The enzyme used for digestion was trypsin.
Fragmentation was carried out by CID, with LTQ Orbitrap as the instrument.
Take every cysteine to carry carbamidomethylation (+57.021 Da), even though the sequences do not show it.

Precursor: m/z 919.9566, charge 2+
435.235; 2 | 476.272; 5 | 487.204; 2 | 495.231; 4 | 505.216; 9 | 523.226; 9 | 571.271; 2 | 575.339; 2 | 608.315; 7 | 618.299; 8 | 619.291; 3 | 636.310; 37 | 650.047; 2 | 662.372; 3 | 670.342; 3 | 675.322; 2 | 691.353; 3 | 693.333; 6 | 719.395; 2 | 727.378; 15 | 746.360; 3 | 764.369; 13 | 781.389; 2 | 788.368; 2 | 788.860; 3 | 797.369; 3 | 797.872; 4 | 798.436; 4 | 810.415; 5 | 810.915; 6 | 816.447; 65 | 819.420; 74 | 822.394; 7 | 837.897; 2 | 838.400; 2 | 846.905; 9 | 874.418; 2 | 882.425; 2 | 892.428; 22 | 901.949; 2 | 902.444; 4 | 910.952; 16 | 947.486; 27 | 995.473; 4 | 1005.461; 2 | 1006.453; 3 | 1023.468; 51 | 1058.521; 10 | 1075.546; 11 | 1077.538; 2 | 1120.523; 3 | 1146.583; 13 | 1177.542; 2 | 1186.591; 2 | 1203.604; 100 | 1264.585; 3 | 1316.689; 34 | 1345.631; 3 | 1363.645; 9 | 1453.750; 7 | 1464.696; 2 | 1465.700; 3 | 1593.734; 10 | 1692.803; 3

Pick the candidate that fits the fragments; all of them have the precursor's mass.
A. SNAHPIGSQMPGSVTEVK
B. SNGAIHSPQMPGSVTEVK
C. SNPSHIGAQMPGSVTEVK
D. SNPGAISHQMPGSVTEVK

C.

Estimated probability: 99%
Interpreted peaks: 435.235 (internal-PSHI); 476.272 (y4+); 495.231 (a5+); 505.216 (b5-H2O+); 523.226 (b5+); 571.271 (internal-PGSVTE); 575.339 (y5+); 608.315 (a6+); 618.299 (b6-H2O+); 636.310 (b6+); 662.372 (y6+); 675.322 (b7-H2O+); 693.333 (b7+); 719.395 (y7+); 727.378 (y14++); 746.360 (b8-H2O+); 764.369 (b8+); 788.368 (b16-H2O++); 788.860 (b16-NH3++); 797.369 (b16++); 797.872 (b16++ iso1); 798.436 (y8-H2O+); 810.415 (y16-H2O++); 810.915 (y16-H2O++ iso1); 816.447 (y8+); 819.420 (y16++); 837.897 (b17-H2O++); 838.400 (b17-NH3++); 846.905 (b17++); 874.418 (b9-H2O+); 892.428 (b9+); 910.952 (parent-H2O++); 947.486 (y9+); 995.473 (a10+); 1005.461 (b10-H2O+); 1023.468 (b10+); 1058.521 (y10-NH3+); 1075.546 (y10+); 1120.523 (b11+); 1146.583 (y11+); 1177.542 (b12+); 1203.604 (y12+); 1264.585 (b13+); 1316.689 (y13+); 1345.631 (b14-H2O+); 1363.645 (b14+); 1453.750 (y14+); 1464.696 (b15+); 1465.700 (b15+ iso1); 1593.734 (b16+); 1692.803 (b17+)